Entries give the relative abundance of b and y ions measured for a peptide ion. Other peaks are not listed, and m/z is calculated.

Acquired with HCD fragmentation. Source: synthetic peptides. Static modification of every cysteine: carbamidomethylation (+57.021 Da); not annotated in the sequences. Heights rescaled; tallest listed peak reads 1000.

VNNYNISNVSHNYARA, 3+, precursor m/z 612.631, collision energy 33
```text
214.119 / 759 (b2)
246.156 / 86 (y2)
317.193 / 121 (y3)
328.162 / 284 (b3)
366.183 / 157 (y6++)
409.699 / 175 (y7++)
459.233 / 81 (y8++)
480.257 / 182 (y4)
491.225 / 53 (b4)
516.255 / 207 (y9++)
559.771 / 1000 (y10++)
594.299 / 468 (y5)
605.268 / 29 (b5)
616.313 / 542 (y11++)
621.797 / 69 (b11++)
673.334 / 659 (y12++)
678.818 / 117 (b12++)
718.352 / 14 (b6)
731.358 / 419 (y6)
754.866 / 339 (y13++)
760.350 / 107 (b13++)
805.384 / 27 (b7)
811.887 / 271 (y14++)
818.390 / 983 (y7)
868.909 / 153 (y15++)
917.459 / 246 (y8)
1031.502 / 268 (y9)
1118.534 / 868 (y10)
1231.618 / 145 (y11)
1345.661 / 123 (y12)
1356.629 / 22 (b12)
1508.724 / 16 (y13)
```

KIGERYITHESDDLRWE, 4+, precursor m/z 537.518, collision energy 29
```text
148.060 / 133 (y1)
242.186 / 24 (b2)
292.679 / 13 (b5++)
334.140 / 58 (y2)
359.680 / 8 (y5++)
366.873 / 76 (b9+++)
409.888 / 198 (b10+++)
417.193 / 7 (y6++)
438.898 / 120 (b11+++)
460.709 / 22 (y7++)
477.241 / 108 (b12+++)
481.277 / 51 (b8++)
490.241 / 162 (y3)
515.583 / 132 (b13+++)
525.230 / 33 (y8++)
549.806 / 309 (b9++)
573.941 / 36 (y13+++)
603.325 / 339 (y4)
605.311 / 65 (b15+++)
614.328 / 63 (b10++)
616.955 / 12 (y14+++)
635.962 / 693 (y15+++)
644.284 / 33 (y10++)
667.338 / 39 (b16+++)
673.657 / 1000 (y16+++)
715.357 / 24 (b12++)
718.352 / 183 (y5)
772.871 / 33 (b13++)
782.357 / 16 (y12++)
833.379 / 174 (y6)
920.411 / 309 (y7)
1049.453 / 70 (y8)
```

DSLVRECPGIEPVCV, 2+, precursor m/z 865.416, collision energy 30
```text
118.086 / 8 (y1)
203.066 / 8 (b2)
278.117 / 1000 (y2)
316.150 / 29 (b3)
377.185 / 96 (y3)
415.219 / 16 (b4)
474.238 / 662 (y4)
507.737 / 59 (b9++)
564.279 / 37 (b10++)
571.320 / 42 (b5)
603.281 / 104 (y5)
628.801 / 40 (b11++)
677.327 / 35 (b12++)
700.362 / 39 (b6)
726.861 / 12 (b13++)
806.877 / 16 (b14++)
860.393 / 223 (b7)
870.439 / 111 (y8)
957.446 / 10 (b8)
1014.467 / 97 (b9)
1127.551 / 310 (b10)
1256.594 / 756 (b11)
1315.613 / 23 (y11)
1353.647 / 6 (b12)
1452.715 / 122 (b13)
```

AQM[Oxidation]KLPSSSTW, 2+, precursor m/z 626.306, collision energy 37
```text
200.103 / 572 (b2)
205.097 / 1000 (y1)
306.145 / 588 (y2)
343.189 / 16 (b6++)
347.138 / 271 (b3)
386.705 / 19 (b7++)
393.177 / 27 (y3)
430.221 / 17 (b8++)
475.233 / 200 (b4)
480.209 / 22 (y4)
588.317 / 569 (b5)
664.294 / 422 (y6)
772.402 / 44 (b7)
777.378 / 51 (y7)
859.434 / 67 (b8)
905.473 / 46 (y8)
946.466 / 43 (b9)
1052.508 / 42 (y9)
```

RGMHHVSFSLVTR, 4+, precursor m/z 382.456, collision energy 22
```text
175.119 / 334 (y1)
188.121 / 69 (y3++)
244.663 / 36 (y4++)
276.167 / 549 (y2)
310.148 / 127 (b5++)
347.168 / 48 (b9+++)
359.682 / 266 (b6++)
375.235 / 1000 (y3)
403.198 / 250 (b7++)
451.568 / 13 (b12+++)
482.229 / 75 (b4)
488.319 / 144 (y4)
520.248 / 570 (b9++)
576.790 / 62 (b10++)
619.288 / 60 (b5)
718.357 / 23 (b6)
1039.489 / 13 (b9)
```